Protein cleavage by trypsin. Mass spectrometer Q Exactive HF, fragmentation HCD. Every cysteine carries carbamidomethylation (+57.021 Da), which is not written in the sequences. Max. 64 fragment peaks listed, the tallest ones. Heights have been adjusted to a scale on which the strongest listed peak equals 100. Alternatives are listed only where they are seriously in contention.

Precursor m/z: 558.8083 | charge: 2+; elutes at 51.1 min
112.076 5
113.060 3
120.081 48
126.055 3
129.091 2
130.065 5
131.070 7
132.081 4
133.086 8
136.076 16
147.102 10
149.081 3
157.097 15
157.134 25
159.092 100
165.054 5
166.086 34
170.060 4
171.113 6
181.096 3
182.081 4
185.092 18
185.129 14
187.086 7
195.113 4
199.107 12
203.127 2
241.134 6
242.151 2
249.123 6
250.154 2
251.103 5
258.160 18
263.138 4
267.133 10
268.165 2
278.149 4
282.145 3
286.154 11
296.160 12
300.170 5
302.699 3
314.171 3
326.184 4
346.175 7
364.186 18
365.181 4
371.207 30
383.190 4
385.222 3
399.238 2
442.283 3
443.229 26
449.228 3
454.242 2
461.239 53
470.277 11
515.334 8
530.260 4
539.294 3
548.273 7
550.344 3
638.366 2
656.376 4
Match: ALWVVSPPTF
Certainty: very high
Elemental formula: C56H81N11O13 | Error: +0.5 ppm | Matched intensity: 79% | Backbone bonds with an ion: 8 of 9 | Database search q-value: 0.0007 | Neutral mass: 1115.602 Da
Marked peaks:
112.076 5 unassigned
113.060 3 unassigned
120.081 48 F immonium
126.055 3 unassigned
129.091 2 unassigned
130.065 5 unassigned
131.070 7 unassigned
132.081 4 unassigned
133.086 8 unassigned
136.076 16 unassigned
147.102 10 unassigned
149.081 3 unassigned
157.097 15 internal-SP-28
157.134 25 a2
159.092 100 W immonium
165.054 5 unassigned
166.086 34 y1
170.060 4 unassigned
171.113 6 internal-PT-28
181.096 3 internal-PT-18
182.081 4 unassigned
185.092 18 internal-SP
185.129 14 b2
187.086 7 unassigned
195.113 4 internal-PP
199.107 12 internal-PT
203.127 2 unassigned
241.134 6 unassigned
242.151 2 unassigned
249.123 6 y2-18
250.154 2 unassigned
251.103 5 unassigned
258.160 18 internal-WV-28
263.138 4 unassigned
267.133 10 y2
268.165 2 unassigned
278.149 4 internal-PPT-18
282.145 3 internal-SPP
286.154 11 internal-WV
296.160 12 internal-PPT
300.170 5 internal-LW
302.699 3 unassigned
314.171 3 unassigned
326.184 4 unassigned
346.175 7 y3-18
364.186 18 y3
365.181 4 unassigned
371.207 30 b3
383.190 4 internal-SPPT
385.222 3 internal-WVV
399.238 2 internal-LWV
442.283 3 a4
443.229 26 y4-18
449.228 3 unassigned
454.242 2 unassigned
461.239 53 y4
470.277 11 b4
515.334 8 unassigned
530.260 4 y5-18
539.294 3 unassigned
548.273 7 y5
550.344 3 unassigned
638.366 2 b6-18
656.376 4 b6